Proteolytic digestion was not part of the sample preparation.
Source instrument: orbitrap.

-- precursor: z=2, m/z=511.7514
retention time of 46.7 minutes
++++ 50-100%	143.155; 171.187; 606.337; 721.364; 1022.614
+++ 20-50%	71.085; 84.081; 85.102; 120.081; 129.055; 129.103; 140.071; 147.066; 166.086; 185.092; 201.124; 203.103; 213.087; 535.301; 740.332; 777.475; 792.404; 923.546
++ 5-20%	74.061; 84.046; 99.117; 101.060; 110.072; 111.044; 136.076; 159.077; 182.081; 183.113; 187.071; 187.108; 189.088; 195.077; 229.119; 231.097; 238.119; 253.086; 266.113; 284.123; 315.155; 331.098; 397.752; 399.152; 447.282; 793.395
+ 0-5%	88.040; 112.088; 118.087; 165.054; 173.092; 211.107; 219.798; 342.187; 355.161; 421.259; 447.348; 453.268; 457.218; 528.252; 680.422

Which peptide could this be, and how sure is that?
* ETADANRVF (very strong, 99%)

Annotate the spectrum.
166.09	y1
421.26	y3
535.30	y4
606.34	y5
721.36	y6
792.40	y7
231.10	b2
213.09	b2-H2O
284.12	b3-H2O
399.15	b4-H2O
740.33	b7-H2O
203.10	a2
342.19	int(ANR)
457.22	int(DANR)
74.06	immonium T
84.05	immonium E-H2O
88.04	immonium D
112.09	immonium R-NH3
120.08	immonium F

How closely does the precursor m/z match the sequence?
Computed m/z 511.7487, giving +5.3 ppm error.

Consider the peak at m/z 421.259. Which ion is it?
Identity of m/z 421.259: y3 - the last 3 residues (RVF), charge 1+.

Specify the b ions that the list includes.
b2.

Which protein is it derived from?
Neurobeachin (NBEA, Q8NFP9), residues 375 to 383 (shared; other genes: 1).